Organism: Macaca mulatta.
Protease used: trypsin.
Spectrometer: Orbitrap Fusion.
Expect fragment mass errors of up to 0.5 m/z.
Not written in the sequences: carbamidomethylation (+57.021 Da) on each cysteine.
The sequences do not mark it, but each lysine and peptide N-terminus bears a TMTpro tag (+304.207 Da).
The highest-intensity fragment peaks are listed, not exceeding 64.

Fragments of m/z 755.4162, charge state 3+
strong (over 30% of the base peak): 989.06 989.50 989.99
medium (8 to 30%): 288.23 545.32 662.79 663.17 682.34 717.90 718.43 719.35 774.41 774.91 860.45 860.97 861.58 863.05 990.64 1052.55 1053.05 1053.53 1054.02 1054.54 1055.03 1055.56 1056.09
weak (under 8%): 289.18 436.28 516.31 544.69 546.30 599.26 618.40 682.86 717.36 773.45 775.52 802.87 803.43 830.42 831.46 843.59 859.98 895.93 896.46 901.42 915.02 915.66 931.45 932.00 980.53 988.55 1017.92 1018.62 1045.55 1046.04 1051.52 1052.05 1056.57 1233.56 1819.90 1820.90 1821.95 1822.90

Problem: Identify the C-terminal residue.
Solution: R = arginine.

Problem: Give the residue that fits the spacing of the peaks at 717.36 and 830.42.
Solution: Measured gap 113.06 versus residue mass 113.08: a match to leucine or isoleucine (L/I).

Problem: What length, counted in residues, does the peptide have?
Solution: A total of 15 residues.

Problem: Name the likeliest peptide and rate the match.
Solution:
1. MYKGFQALGDAADIR (confidence 99%)

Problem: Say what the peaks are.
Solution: [(288.23, "y2"), (436.28, "b1"), (516.31, "b3++"), (545.32, "y5"), (546.30, "y5 isotope"), (599.26, "b2"), (618.40, "b5++"), (682.34, "b6++"), (717.36, "y7"), (717.90, "b7++"), (774.41, "b8++"), (802.87, "b9++"), (830.42, "y8"), (831.46, "y8 isotope"), (860.97, "b10++"), (895.93, "b11++"), (901.42, "y9"), (915.02, "y14++"), (931.45, "b12++"), (989.06, "b13++"), (1045.55, "b14++"), (1233.56, "y12")]

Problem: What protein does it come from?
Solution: Metalloproteinase inhibitor 1 (TIMP1, Q95KL9), residues 68 to 82.

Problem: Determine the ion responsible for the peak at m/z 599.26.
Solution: The ion at m/z 599.26 is b2, corresponding to the first 2 residues (MY), charge 1+.